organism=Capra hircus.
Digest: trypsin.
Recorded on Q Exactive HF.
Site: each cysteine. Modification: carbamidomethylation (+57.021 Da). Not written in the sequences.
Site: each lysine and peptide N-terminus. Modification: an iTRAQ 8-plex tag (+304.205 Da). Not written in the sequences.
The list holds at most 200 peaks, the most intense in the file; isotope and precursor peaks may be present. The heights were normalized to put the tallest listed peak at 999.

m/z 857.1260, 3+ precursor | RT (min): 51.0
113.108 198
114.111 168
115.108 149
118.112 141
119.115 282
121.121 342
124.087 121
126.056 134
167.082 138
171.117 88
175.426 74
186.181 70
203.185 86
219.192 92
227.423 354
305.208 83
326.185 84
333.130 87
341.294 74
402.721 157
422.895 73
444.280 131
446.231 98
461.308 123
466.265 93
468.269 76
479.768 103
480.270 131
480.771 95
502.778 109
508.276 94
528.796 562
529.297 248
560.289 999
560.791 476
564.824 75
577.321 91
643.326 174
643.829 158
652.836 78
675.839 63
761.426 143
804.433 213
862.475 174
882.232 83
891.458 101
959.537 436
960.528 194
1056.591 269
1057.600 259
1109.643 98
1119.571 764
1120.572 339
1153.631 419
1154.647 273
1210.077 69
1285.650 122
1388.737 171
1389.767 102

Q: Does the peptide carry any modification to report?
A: No reportable modification.

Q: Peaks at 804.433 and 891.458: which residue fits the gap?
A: Gap of 87.025 observed, consistent with residue mass 87.032 for serine (S).

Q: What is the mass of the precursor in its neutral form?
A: (m/z − 1.00728) × 3 = 2568.356 Da.

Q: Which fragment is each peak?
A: y7+ at 761.43 | y8+ +T at 862.48 | y9+ +P at 959.54 | y9++ at 480.27 | y10+ +P at 1056.59 | y10++ at 528.80 | y11+ +P at 1153.63 | y11++ at 577.32 | b1+ +R at 461.31 | b4+ +PMD at 804.43 | b4++ at 402.72 | b5+ +S at 891.46 | b5++ at 446.23 | b6++ +L at 502.78 | b7+ +D at 1119.57 | b7++ at 560.29 | y3-NH3+ at 326.19 | b9-H2O+ at 1285.65 | b9-H2O++ at 643.33 | internal-PPTGL at 466.27 | reporter at 113.11 | reporter at 114.11 | reporter at 115.11 | reporter at 118.11 | reporter at 119.12 | reporter at 121.12 | y9++ 13C at 480.77 | y10++ 13C at 529.30 | b7++ 13C at 560.79 | b9-H2O++ 13C at 643.83 | y10+ 13C at 1057.60 | b7+ 13C at 1120.57

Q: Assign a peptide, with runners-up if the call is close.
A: RPMDSLDPSLPPPTGLFTPAR - high, 99%